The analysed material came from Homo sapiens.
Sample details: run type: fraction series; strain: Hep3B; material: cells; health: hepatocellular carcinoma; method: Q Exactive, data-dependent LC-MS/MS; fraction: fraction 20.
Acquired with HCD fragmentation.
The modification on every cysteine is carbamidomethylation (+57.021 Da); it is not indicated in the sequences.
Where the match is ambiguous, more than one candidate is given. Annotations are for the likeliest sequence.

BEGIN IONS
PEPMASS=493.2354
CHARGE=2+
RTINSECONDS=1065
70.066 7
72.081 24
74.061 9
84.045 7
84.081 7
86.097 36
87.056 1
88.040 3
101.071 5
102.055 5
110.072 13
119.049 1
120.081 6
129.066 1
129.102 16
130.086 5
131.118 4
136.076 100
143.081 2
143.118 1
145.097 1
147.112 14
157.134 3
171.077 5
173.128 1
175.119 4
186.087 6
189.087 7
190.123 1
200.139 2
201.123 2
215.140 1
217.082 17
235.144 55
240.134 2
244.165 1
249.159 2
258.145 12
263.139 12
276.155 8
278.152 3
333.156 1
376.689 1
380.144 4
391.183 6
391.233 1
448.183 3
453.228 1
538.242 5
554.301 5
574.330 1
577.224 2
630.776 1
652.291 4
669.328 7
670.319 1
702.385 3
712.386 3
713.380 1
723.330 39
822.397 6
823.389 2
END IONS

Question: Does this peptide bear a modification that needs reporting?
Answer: No modifications to list.

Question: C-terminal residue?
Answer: K, lysine.

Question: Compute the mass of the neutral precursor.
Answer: With 1.00728 as the proton mass, (m/z − 1.00728) × 2 = 984.456 Da.

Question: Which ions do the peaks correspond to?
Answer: 147.112 = y1 +K | 276.155 = y2 +E | 391.183 = y3 +D | 652.291 = y5 +NF | 723.330 = y6 +A | 822.397 = y7 +V | 263.139 = b2 +YV | 129.102 = y1-H2O | 130.086 = y1-NH3 | 258.145 = y2-H2O | 235.144 = a2 | 186.087 = internal AN | 333.156 = internal ANF | 448.183 = internal ANFD | 72.081 = immonium V | 84.045 = immonium E-H2O | 84.081 = immonium K-NH3 | 87.056 = immonium N | 88.040 = immonium D | 102.055 = immonium E | 120.081 = immonium F | 136.076 = immonium Y

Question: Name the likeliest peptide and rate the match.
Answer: YVANFDEK - 99%